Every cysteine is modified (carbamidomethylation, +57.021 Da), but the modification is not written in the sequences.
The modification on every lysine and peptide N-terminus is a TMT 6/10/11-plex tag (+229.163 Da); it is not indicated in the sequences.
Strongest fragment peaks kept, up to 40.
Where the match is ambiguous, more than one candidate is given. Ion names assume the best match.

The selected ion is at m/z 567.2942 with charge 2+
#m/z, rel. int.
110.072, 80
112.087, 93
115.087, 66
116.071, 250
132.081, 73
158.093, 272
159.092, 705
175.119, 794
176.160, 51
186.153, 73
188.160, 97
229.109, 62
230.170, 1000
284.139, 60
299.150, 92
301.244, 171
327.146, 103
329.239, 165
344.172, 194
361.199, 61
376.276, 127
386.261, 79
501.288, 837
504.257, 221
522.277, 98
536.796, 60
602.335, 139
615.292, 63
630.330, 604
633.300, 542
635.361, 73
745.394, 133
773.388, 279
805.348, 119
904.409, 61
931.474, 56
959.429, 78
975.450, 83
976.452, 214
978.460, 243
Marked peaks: y1 +R (175.119), y2 +W (361.199), y3 +E[+14.0157] (504.257), y4 +E (633.300), y6 +GD (805.348), b1 +V (329.239), b2 +G (386.261), b3 +D (501.288), b4 +E (630.330), b5 +E[+14.0157] (773.388), y1-NH3 (158.093), y2-NH3 (344.172), y4-H2O (615.292), a1 (301.244), a4 (602.335), a5 (745.394), imm. R-NH3 (112.087), imm. W (159.092), tag ion (230.170)
Likeliest peptide: VGDEE[+14.0157]WR
How sure: probable
Chemical formula: C47[13C]4H77N12[15N]O16
Calculated monoisotopic mass: 1132.5716 Da
Precursor mass error: +2.0 ppm
Protein: Titin (Ttn, A2ASS6)
Residues: 18943-18949
Organism: Mus musculus
Observed mass: 1132.574 Da
Residues whose order the peaks leave open: none

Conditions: The analysed material came from Mus musculus. The sample was digested using trypsin. Note that the data were acquired on Q Exactive with HCD fragmentation.